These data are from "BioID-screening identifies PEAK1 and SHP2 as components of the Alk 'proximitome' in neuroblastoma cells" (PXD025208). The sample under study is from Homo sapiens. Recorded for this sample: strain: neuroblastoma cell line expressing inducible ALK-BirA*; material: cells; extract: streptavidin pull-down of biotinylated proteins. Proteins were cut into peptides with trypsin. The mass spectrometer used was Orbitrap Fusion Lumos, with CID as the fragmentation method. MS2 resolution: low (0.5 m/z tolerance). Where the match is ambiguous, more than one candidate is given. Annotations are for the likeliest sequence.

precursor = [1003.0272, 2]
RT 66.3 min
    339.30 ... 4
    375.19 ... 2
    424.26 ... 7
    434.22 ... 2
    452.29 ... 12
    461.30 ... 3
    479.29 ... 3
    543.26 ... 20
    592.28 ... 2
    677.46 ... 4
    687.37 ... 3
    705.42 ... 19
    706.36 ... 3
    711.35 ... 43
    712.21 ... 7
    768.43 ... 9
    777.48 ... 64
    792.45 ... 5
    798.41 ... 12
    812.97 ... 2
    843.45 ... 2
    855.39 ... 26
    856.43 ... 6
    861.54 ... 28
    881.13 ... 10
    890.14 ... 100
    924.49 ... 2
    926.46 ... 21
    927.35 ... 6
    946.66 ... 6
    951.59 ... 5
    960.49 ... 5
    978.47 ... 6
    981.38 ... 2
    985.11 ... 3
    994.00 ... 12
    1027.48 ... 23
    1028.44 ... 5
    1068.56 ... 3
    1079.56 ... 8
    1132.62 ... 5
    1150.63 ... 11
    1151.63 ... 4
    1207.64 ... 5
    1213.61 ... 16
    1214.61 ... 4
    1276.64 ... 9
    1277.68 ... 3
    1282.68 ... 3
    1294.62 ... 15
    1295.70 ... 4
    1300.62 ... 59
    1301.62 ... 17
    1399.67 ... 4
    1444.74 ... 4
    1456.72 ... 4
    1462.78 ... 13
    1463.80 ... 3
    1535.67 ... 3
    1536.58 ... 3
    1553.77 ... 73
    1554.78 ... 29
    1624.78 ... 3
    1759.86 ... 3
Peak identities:
375.19: y3 +EAR
543.26: y5 +PA
711.35: y7 +PA
798.41: y8 +S
855.39: y9 +G
926.46: y10 +A
1027.48: y11 +T
1213.61: y12 +W
1300.62: y13 +S
1399.67: y14 +V
1456.72: y15 +G
1553.77: y16 +P
777.48: y16²⁺
1624.78: y17 +A
812.97: y17²⁺
861.54: y18²⁺ +P
890.14: y19²⁺ +G
946.66: y20²⁺ +L
452.29: b5
705.42: b8 +PGV
792.45: b9 +S
978.47: b10 +W
1079.56: b11 +T
1150.63: b12 +A
1207.64: b13 +G
1294.62: b14 +S
1462.78: b16 +PA
1759.86: b19 +PAE
1282.68: y13-H2O
1535.67: y16-H2O
768.43: y16-H2O²⁺
881.13: y19-H2O²⁺
434.22: b5-H2O
687.37: b8-H2O
960.49: b10-H2O
1132.62: b12-H2O
1276.64: b14-H2O
1444.74: b16-H2O
424.26: a5
677.46: a8
994.00: prec-H2O²⁺
706.36: b8 M+1
712.21: y7 M+1
856.43: y9 M+1
927.35: y10 M+1
1028.44: y11 M+1
1151.63: b12 M+1
1214.61: y12 M+1
1295.70: b14 M+1
1301.62: y13 M+1
1463.80: b16 M+1
1536.58: y16-H2O M+1
1554.78: y16 M+1
Peptide candidates:
1) LLGPAPGVSWTAGSPAPAEAR	0.99
Modified residues: none | Monoisotopic mass: 2004.0429 Da | Precursor mass error: -1.5 ppm | Bonds covered: 17 of 20 | Source protein: ALK tyrosine kinase receptor (ALK, Q9UM73) | Location: 101-121 | Protein's organism: Homo sapiens